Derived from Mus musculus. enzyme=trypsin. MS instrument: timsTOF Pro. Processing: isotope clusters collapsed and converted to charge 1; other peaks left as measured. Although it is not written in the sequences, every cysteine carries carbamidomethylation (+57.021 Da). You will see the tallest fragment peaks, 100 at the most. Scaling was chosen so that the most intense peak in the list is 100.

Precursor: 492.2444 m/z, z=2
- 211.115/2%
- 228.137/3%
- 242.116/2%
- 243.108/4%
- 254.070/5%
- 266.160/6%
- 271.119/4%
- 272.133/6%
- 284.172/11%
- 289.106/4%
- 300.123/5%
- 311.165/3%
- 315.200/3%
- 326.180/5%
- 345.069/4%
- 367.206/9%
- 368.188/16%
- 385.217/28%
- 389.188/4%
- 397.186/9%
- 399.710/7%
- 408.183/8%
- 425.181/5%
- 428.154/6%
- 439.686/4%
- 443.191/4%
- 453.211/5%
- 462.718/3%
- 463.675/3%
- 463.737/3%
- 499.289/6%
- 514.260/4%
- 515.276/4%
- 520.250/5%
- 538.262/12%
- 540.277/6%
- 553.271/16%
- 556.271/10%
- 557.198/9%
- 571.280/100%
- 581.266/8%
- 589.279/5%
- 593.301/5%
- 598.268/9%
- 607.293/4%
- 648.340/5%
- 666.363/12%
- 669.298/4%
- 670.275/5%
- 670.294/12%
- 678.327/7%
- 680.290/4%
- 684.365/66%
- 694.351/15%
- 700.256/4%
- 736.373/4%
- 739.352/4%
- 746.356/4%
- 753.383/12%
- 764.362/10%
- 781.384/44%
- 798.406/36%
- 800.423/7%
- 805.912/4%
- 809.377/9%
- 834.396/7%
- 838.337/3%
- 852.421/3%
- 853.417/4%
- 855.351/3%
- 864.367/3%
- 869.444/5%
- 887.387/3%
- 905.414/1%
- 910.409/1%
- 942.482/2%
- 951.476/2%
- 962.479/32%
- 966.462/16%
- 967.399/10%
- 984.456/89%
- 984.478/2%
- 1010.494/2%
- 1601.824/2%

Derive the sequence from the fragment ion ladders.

The precursor appears at m/z 492.2444 with charge 2+; its neutral mass is 982.474 Da.

From a start of water plus a proton (19.018), the y ions read from the C-terminal end:
y2 284.172: +265.154 = possibly H + K
y3 385.217: +101.045 = T
y4 514.260: +129.043 = E
y5 571.280: +57.020 = G
y6 684.365: +113.085 = L/I
y7 798.406: +114.041 = N
y8 869.444: +71.038 = A
Mass difference, last y ion to MH+: 114.04 = a gap consistent with N, or G + G

The steps fix [gap 114.04]ANLGET[gap 265.154], where a mass stands for residues that they leave open. Any L could be I.

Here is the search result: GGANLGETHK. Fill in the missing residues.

114.04 = GG (calculated 114.043)
265.154 = HK (calculated 265.154)
Total: 982.483 Da calculated, 982.474 Da from the precursor.

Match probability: 99%
Fragment assignments: [(571.280, "y_5"), (684.365, "y_6"), (781.384, "y_7-NH3"), (798.406, "y_7"), (385.217, "y_3"), (368.188, "y_3-NH3"), (553.271, "y_5-H2O"), (284.172, "y_2"), (367.206, "y_3-H2O"), (581.266, "b_7-H2O"), (399.710, "y_7++"), (266.160, "y_2-H2O"), (453.211, "b_6-NH3"), (869.444, "y_8"), (514.260, "y_4"), (243.108, "int. GAN"), (463.737, "y_9++"), (852.421, "y_8-NH3")]